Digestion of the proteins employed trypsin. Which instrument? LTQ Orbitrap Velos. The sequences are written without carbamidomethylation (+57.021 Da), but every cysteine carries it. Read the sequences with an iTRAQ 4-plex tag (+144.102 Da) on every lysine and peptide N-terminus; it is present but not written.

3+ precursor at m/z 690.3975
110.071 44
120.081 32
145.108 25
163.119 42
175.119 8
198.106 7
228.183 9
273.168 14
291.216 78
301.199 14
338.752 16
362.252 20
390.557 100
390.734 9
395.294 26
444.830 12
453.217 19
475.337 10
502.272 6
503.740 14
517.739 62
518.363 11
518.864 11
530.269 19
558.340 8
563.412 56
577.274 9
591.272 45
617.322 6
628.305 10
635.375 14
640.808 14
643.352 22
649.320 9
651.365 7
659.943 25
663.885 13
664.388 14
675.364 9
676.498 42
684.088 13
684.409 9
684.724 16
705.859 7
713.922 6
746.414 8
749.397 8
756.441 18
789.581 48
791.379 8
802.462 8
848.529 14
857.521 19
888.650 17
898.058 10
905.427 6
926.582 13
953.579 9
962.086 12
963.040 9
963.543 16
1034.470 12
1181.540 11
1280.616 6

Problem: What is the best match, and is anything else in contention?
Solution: RTEMENEFVLIKK (prob. 99%)

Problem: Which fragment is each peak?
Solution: 291.22 (y1); 563.41 (y2); 676.50 (y3); 338.75 (y3^2+); 789.58 (y4); 395.29 (y4^2+); 888.65 (y5); 444.83 (y5^2+); 518.36 (y6^2+); 791.38 (b5); 905.43 (b6); 453.22 (b6^2+); 1034.47 (b7); 517.74 (b7^2+); 1181.54 (b8); 591.27 (b8^2+); 1280.62 (b9); 640.81 (b9^2+); 684.72 (precursor-NH3^3+); 120.08 (immonium F); 145.11 (whole tag); 518.86 (y6^2+ isotope)

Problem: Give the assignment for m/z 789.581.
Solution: The annotation at m/z 789.581 is y4, which stands for the last 4 residues (LIKK), charge 1+.

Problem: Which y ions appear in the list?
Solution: y1, y2, y3, y4, y5 and y6.